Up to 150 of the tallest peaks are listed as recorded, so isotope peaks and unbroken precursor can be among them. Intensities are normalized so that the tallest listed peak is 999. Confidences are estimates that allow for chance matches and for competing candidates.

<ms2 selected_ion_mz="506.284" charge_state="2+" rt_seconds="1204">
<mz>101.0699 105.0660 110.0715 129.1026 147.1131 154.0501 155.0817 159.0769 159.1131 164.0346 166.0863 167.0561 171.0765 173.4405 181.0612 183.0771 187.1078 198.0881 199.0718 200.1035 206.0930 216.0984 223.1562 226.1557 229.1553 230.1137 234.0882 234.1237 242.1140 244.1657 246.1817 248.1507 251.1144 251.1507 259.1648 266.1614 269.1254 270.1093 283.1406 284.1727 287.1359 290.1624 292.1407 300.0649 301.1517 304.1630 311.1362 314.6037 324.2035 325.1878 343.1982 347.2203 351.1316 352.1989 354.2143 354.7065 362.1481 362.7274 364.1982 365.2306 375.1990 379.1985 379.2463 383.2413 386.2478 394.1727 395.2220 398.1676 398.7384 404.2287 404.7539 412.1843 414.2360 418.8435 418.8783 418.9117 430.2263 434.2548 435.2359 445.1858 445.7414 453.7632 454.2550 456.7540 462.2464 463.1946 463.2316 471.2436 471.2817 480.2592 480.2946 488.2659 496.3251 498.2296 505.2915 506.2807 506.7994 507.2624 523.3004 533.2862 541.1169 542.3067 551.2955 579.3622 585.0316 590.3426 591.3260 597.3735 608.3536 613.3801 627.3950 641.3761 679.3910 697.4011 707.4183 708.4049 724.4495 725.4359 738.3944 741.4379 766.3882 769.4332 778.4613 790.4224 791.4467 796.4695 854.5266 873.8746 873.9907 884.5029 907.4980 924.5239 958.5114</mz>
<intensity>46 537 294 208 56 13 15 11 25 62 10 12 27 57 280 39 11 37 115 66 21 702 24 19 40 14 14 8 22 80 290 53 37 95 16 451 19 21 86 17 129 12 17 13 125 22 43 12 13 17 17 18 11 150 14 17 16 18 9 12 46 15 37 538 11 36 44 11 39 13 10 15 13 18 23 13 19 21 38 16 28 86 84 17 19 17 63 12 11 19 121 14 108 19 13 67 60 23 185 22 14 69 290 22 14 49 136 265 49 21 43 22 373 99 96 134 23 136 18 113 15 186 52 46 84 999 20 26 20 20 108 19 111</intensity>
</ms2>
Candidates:
* SQAQTLHKV (firm, 99%)
Calculated monoisotopic mass: 1010.5509 Da
Intensity explained: 56%
Bond coverage: 7 of 8
Protein's organism: Homo sapiens
Measured neutral mass: 1010.553 Da
Residues the ladder does not order: K8-V9
Identified fragments:
* 101.07 = immonium Q
* 110.07 = immonium H
* 198.09 = b2-H2O
* 199.07 = b2-NH3
* 200.10 = int(QA)
* 216.10 = b2
* 223.16 = int(LH-CO)
* 229.16 = y2-NH3
* 230.11 = int(QT)
* 246.18 = y2
* 251.15 = int(LH)
* 266.16 = int(HK)
* 269.13 = b3-H2O
* 270.11 = b3-NH3
* 283.14 = int(AQT-H2O)
* 287.14 = b3
* 301.15 = int(AQT)
* 325.19 = int(QTL-H2O)
* 343.20 = int(QTL)
* 352.20 = int(TLH)
* 354.21 = y6-H2O(2+)
* 354.71 = y6-NH3(2+)
* 365.23 = y3-H2O
* 379.25 = int(LHK)
* 383.24 = y3
* 398.17 = b4-NH3
* 398.74 = y7(2+)
* 414.24 = int(AQTL)
* 453.76 = y8-H2O(2+)
* 454.26 = y8-NH3(2+)
* 480.26 = int(QTLH)
* 480.29 = int(TLHK)
* 496.33 = y4
* 498.23 = b5-H2O
* 506.28 = parent(2+)
* 579.36 = y5-H2O
* 597.37 = y5
* 707.42 = y6-H2O
* 708.40 = y6-NH3
* 725.44 = y6
* 738.39 = a7
* 766.39 = b7
* 778.46 = y7-H2O
* 796.47 = y7
* 907.50 = y8-NH3
* 924.52 = y8

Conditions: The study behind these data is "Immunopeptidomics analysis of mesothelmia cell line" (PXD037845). The biological material was derived from Homo sapiens. Prep note: protease digestion skipped. Acquired on Orbitrap Fusion.